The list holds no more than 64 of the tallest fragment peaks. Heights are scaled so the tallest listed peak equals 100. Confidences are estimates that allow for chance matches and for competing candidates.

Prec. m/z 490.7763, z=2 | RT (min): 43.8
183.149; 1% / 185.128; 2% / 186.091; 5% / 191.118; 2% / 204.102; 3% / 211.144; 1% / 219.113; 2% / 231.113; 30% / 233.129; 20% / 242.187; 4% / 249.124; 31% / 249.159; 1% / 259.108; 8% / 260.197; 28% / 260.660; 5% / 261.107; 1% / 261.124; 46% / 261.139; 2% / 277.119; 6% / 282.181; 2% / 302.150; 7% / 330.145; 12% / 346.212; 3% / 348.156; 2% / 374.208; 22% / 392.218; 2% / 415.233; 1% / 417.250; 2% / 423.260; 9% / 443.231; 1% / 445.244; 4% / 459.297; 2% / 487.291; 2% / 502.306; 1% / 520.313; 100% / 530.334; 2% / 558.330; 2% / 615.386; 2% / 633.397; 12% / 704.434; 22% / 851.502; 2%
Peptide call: EFALPYIK (0.99)
Modifications: none; Error: +0.2 ppm; Intensity explained: 84%; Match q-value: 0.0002; From protein: Uroporphyrinogen decarboxylase (hemE, Q8KAW2); Position in protein: 218-225
Peak assignments:
int LP-28 183.149
int AL 185.128
int FA-28 191.118
int LP 211.144
int FA 219.113
int PY-28 233.129
y2-18 242.187
a2 249.124
b2-18 259.108
y2 260.197
y4^2 260.660
int PY 261.124
b2 277.119
int ALP 282.181
b3-18 330.145
b3 348.156
int LPY 374.208
y3 423.260
b4-18 443.231
int ALPY 445.244
int LPYI 487.291
y4-18 502.306
y4 520.313
y5 633.397
y6 704.434
y7 851.502

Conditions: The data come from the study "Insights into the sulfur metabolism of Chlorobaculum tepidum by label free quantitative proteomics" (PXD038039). Sample: Chlorobaculum tepidum TLS. Lysis in S-TRAP buffer, TCEP/IAA, S-TRAP digestion, C18 desalting; nanoLC (C18, 45 min gradient for globules, 180 min for cells) on Orbitrap Fusion Lumos, DDA, HCD. The protease used was trypsin. MS2 fragmentation method: HCD.